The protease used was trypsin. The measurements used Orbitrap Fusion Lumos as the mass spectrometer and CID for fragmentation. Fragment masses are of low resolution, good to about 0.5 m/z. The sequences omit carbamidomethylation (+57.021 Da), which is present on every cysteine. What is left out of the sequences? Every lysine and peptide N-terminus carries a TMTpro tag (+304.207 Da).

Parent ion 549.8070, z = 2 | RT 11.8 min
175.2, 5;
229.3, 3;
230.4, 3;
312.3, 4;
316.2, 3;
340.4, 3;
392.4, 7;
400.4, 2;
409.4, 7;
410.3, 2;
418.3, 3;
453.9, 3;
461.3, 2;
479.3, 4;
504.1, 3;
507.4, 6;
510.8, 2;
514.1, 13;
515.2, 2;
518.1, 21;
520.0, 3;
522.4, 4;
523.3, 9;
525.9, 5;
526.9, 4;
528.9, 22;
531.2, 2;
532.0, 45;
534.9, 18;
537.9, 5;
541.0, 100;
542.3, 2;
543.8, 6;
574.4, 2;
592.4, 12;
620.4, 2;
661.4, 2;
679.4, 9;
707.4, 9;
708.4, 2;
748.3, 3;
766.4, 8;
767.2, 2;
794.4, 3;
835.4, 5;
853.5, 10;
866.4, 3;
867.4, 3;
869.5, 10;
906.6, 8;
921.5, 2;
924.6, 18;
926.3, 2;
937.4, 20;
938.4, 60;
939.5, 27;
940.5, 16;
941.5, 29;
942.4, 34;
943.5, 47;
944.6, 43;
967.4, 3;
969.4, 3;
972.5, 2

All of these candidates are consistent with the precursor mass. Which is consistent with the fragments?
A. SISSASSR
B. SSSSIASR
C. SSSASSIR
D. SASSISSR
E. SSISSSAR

Answer: E, SSISSSAR.

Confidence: almost certain
Interpreted peaks: 175.2: y1; 507.4: y5; 620.4: y6; 707.4: y7; 392.4: b1; 479.3: b2; 592.4: b3; 679.4: b4; 766.4: b5; 853.5: b6; 924.6: b7; 316.2: y3-17; 461.3: b2-18; 574.4: b3-18; 661.4: b4-18; 748.3: b5-18; 835.4: b6-18; 906.6: b7-18; 541.0: prec-18^2; 708.4: y7 M+1; 767.2: b5 M+1